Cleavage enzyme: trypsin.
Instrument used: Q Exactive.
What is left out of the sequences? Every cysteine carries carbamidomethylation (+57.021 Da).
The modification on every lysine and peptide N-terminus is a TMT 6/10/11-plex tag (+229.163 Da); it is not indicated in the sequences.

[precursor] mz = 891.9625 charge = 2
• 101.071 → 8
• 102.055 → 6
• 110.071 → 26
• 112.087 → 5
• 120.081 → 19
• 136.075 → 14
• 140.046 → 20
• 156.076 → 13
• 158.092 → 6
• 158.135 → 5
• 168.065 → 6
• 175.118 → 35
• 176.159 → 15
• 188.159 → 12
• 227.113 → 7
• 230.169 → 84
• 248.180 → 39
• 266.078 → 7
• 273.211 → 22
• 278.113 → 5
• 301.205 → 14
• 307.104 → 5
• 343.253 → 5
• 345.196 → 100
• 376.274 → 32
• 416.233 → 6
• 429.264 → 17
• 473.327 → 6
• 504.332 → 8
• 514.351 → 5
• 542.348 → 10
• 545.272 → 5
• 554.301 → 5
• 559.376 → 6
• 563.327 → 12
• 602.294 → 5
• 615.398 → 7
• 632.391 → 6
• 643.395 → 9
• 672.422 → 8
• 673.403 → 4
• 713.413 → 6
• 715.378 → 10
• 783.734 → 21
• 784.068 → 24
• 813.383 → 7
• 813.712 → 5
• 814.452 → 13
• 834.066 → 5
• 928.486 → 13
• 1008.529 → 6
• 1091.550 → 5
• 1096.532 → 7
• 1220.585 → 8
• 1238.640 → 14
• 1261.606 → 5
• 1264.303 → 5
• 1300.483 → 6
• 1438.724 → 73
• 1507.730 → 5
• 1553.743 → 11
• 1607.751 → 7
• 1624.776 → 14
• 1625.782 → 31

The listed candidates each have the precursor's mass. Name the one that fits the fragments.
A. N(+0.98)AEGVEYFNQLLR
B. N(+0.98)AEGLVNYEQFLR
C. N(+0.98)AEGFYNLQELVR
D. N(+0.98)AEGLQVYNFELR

N(+0.98)AEGLVNYEQFLR, option B.

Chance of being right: 0.99
Peaks accounted for: y1 175.12, y4 563.33, y10 1238.64, y12 1438.72, b1 345.20, b2 416.23, b3 545.27, b4 602.29, b5 715.38, b6 814.45, b7 928.49, b8 1091.55, b9 1220.59, y1-NH3 158.09, immonium Q 101.07, immonium E 102.06, immonium R-NH3 112.09, immonium F 120.08, immonium Y 136.08, tag ion 230.17